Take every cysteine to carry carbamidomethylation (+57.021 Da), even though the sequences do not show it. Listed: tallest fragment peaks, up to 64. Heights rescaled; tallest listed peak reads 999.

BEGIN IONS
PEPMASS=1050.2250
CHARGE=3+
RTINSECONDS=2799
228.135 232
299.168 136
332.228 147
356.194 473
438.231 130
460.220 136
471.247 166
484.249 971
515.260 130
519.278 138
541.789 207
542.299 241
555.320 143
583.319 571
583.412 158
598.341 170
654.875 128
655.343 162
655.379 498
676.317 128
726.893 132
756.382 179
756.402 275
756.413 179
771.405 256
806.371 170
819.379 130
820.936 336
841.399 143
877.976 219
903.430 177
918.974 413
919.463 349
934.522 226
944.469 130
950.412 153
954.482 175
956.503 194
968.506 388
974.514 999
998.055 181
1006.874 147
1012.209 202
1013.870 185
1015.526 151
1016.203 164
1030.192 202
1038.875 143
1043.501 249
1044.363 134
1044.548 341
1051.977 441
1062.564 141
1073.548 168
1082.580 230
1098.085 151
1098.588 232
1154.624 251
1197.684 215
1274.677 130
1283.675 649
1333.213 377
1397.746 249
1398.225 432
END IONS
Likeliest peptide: NLQQVEELAEQIIGM(ox)QLITPQTPPEGKK, probability 0.99
Molecular formula: C137H230N36O46S; Theoretical neutral mass: 3147.6486 Da; Explained intensity: 51%; Bonds covered: 16 of 27; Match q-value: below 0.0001; Order not shown by the fragments: Q11-I13, G14-Q16, T19-Q21, P23-E25, G26-K28
Marked peaks: 228.135: b2 | 332.228: y3 | 356.194: b3 | 484.249: b4 | 541.789: y10++ | 555.320: a5 | 583.319: b5 | 598.341: y11++ | 654.875: y12++ | 655.379: y6 | 756.413: y7 | 820.936: y15++ | 841.399: b7 | 954.482: b8 | 974.514: y26+++ | 998.055: y18++ | 1012.209: y27+++ | 1044.548: precursor-NH3+++ | 1062.564: y19++ | 1082.580: y10 | 1098.085: y20++ | 1098.588: y20++ iso1 | 1154.624: y21++ | 1274.677: y23-H2O++ | 1283.675: y23++ | 1333.213: y24++

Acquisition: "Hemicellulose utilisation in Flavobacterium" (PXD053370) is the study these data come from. The sample analysed here came from Flavobacterium sp. F52. The proteins underwent trypsin digestion. The instrument used was Orbitrap Fusion.